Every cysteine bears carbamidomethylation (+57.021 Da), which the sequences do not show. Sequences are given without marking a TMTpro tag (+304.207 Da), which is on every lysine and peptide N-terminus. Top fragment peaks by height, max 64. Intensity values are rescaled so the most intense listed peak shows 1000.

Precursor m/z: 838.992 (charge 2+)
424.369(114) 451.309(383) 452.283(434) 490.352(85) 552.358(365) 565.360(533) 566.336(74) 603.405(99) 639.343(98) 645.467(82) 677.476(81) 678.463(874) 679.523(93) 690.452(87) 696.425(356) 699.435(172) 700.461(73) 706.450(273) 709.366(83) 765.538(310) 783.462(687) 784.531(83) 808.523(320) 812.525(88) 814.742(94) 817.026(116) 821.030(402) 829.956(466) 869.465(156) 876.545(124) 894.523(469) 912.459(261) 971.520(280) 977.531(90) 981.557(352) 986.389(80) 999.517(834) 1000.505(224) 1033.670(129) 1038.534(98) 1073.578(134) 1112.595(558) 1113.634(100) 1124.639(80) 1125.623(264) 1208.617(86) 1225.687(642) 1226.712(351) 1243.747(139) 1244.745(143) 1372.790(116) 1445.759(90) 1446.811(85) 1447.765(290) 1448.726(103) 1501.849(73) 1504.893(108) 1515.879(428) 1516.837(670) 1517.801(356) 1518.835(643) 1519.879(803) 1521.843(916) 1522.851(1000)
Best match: FLLSESGSTK
Confidence in the match: 0.99
PTMs: only the fixed ones; Formula: C63[13C]14H127N13[15N]4O23; Theoretical neutral mass: 1675.9642 Da; Explained intensity: 42%; Observed mass: 1675.969 Da
Annotated peaks:
- 451.309: y1
- 452.283: b1
- 552.358: y2
- 565.360: b2
- 678.463: b3
- 696.425: y4
- 783.462: y5
- 829.956: p-H2O++
- 876.545: b5-H2O
- 894.523: b5
- 981.557: b6
- 999.517: y7
- 1000.505: y7 13C
- 1112.595: y8
- 1125.623: b8
- 1208.617: b9-H2O
- 1225.687: y9

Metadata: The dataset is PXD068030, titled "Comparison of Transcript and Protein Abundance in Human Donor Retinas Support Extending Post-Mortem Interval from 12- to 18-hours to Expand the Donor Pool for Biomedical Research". The sample is from Homo sapiens. Conditions of this sample: material: retina (macular punch inferior to fovea); mixed in multiplex: post-mortem interval 12 h and 18 h, 7 donors; fraction: high pH fraction 33% acetonitrile. Peptides were produced with trypsin as the protease. Peptides were fragmented with CID and the spectra were recorded on Orbitrap Eclipse.